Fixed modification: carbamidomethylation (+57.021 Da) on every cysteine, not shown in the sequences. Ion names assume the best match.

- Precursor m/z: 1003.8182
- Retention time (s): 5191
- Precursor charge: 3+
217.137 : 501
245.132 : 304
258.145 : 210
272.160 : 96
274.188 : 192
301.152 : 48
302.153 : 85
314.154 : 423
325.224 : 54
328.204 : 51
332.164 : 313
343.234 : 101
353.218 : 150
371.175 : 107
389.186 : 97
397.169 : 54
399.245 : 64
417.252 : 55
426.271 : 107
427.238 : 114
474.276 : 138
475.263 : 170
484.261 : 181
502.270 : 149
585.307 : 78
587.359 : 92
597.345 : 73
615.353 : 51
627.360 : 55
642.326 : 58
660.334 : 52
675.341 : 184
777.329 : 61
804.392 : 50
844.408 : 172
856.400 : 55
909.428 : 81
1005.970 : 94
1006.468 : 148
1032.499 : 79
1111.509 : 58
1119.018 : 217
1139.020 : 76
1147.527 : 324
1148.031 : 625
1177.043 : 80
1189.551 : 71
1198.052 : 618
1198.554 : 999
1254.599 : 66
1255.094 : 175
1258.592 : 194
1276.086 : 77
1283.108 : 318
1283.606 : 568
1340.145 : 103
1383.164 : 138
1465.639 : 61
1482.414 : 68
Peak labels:
ion	m/z
y4	475.263
y6 +AE	675.341
y7 +E	804.392
y9 +EV	1032.499
y11 +PE	1258.592
y14++ +LCR	844.408
y17++ +GHE	1005.970
y19++ +PE	1119.018
y20++ +G	1147.527
y21++ +T	1198.052
y22++ +I	1254.599
y23++ +G	1283.108
y25++ +SL	1383.164
b2 +ML	245.132
b3 +S	332.164
b5 +LG	502.270
b6 +I	615.353
y20-NH3++	1139.020
b3-H2O	314.154
b4-H2O	427.238
b5-H2O	484.261
b6-H2O	597.345
a2	217.137
a5	474.276
a6	587.359
int SLG	258.145
int GIT	272.160
int ATQ	301.152
y17++ M+1	1006.468
y20++ M+1	1148.031
y21++ M+1	1198.554
y22++ M+1	1255.094
y23++ M+1	1283.606
Hits:
#1 MLSLGITGPEGHELCRPEEVEAEATQR (near certain)
Chemical formula: C125H205N37O45S2
Calculated monoisotopic mass: 3008.4332 Da
Mass error: -0.1 ppm
Intensity explained: 79%
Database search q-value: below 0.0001
Precursor neutral mass: 3008.433 Da
Order taken from the database: M1-L2, P9-E10, G11-E13, L14-R16, P17-E18, E19-V20, A22-E23, A24-R27

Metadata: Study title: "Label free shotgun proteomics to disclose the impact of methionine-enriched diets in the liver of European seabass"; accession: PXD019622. Source species: Dicentrarchus labrax. Proteins were proteolysed with trypsin. MS used: Q Exactive.